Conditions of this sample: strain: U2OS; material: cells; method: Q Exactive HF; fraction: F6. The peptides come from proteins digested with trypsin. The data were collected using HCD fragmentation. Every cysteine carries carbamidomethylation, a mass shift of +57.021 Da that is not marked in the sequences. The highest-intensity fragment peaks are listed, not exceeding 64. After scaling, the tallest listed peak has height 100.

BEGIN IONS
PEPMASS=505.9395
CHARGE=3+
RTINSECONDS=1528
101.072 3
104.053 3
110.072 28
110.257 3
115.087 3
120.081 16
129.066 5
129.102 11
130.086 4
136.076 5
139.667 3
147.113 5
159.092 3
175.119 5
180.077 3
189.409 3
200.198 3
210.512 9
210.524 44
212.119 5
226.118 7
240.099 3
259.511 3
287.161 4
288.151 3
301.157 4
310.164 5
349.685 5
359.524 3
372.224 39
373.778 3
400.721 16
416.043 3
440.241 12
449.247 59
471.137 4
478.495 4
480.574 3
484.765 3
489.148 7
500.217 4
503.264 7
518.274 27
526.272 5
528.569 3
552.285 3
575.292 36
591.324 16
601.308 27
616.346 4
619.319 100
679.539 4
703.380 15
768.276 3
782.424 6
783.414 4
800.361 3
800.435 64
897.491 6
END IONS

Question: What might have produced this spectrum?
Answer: RPTYTPPSIMPQK (99%)

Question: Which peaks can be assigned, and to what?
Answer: Imm-Q at 101.072, Imm-M at 104.053, y(1)-H2O at 129.102, y(1)-NH3 at 130.086, Imm-Y at 136.076, y(1) at 147.113, int PQ at 226.118, b(5)-H2O²⁺ at 301.157, b(5)²⁺ at 310.164, b(6)-H2O²⁺ at 349.685, y(3) at 372.224, y(7)²⁺ at 400.721, y(8)-H2O²⁺ at 440.241, y(8)²⁺ at 449.247, y(4) at 503.264, b(4) at 518.274, int PPSIM at 526.272, a(5) at 591.324, b(5)-H2O at 601.308, y(5) at 616.346, b(5) at 619.319, y(6) at 703.380, y(7)-H2O at 782.424, y(7)-NH3 at 783.414, y(7) at 800.435, y(8) at 897.491